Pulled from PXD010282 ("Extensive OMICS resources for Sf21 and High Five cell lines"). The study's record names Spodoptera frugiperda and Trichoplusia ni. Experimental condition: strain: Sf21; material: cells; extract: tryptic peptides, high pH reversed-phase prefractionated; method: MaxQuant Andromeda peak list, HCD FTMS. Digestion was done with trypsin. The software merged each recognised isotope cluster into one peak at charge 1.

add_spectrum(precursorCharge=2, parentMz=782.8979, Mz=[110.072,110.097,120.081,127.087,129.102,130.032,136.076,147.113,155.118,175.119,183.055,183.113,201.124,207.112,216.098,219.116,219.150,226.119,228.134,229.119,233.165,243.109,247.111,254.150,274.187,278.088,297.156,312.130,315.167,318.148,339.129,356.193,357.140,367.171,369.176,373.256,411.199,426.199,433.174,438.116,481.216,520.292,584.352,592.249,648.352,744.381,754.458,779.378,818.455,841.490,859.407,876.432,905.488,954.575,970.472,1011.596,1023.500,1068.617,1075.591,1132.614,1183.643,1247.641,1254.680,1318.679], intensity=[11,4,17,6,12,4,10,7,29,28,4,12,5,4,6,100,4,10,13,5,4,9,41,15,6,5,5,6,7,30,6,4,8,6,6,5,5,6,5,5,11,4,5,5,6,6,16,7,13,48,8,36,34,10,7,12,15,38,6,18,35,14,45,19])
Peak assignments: {"175.119": "y_1 +R", "274.187": "y_2 +V", "373.256": "y_3 +V", "520.292": "y_4 +M(+15.99)", "648.352": "y_5 +Q", "818.455": "y_7 +GL", "905.488": "y_8 +S", "1075.591": "y_10 +GI", "1132.614": "y_11 +G", "1247.641": "y_12 +D", "1318.679": "y_13 +A", "247.111": "b_2 +M(+15.99)V", "318.148": "b_3 +A", "433.174": "b_4 +D", "584.352": "y_5-CH4SO", "754.458": "y_7-CH4SO", "841.490": "y_8-CH4SO", "954.575": "y_9-CH4SO", "1011.596": "y_10-CH4SO", "1068.617": "y_11-CH4SO", "1183.643": "y_12-CH4SO", "1254.680": "y_13-CH4SO", "183.113": "b_2-CH4SO", "254.150": "b_3-CH4SO", "369.176": "b_4-CH4SO", "426.199": "b_5-CH4SO", "219.116": "a_2", "228.134": "internal GGI", "315.167": "internal GGIS"}
Proposed sequence: M(+15.99)VADGGISGLQM(+15.99)VVR
How sure: almost certain
Chemical formula: C64H113N19O22S2
Calculated mass: 1563.7749 Da
Bond coverage: 11 of 14
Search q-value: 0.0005
Precursor neutral mass: 1563.781 Da